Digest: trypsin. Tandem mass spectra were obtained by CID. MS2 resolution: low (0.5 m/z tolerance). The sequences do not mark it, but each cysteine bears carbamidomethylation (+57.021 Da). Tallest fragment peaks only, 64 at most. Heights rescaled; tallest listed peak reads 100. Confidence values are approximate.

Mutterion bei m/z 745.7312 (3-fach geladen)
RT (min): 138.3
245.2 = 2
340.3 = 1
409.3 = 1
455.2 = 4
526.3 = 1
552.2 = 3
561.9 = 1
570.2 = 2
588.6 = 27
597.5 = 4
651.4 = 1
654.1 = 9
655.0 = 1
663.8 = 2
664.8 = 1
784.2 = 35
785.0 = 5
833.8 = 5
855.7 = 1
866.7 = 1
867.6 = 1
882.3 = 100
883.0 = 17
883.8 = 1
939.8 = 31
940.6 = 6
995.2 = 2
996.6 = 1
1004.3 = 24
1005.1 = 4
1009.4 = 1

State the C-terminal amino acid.
K (lysine).

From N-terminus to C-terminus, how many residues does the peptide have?
A total of 20 residues.

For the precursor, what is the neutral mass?
(m/z − 1.00728) × 3 = 2234.172 Da.

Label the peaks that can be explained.
- 455.2: b4-H2O
- 552.2: b5-H2O
- 588.6: y16 3+ or y11-H2O 2+
- 597.5: y11 2+
- 654.1: y12 2+
- 784.2: y14 2+
- 833.8: y15 2+
- 882.3: y16 2+
- 939.8: y17 2+
- 995.2: y18-H2O 2+
- 1004.3: y18 2+

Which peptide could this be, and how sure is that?
EVEDPVFLIAAAITAYNDRK [confident]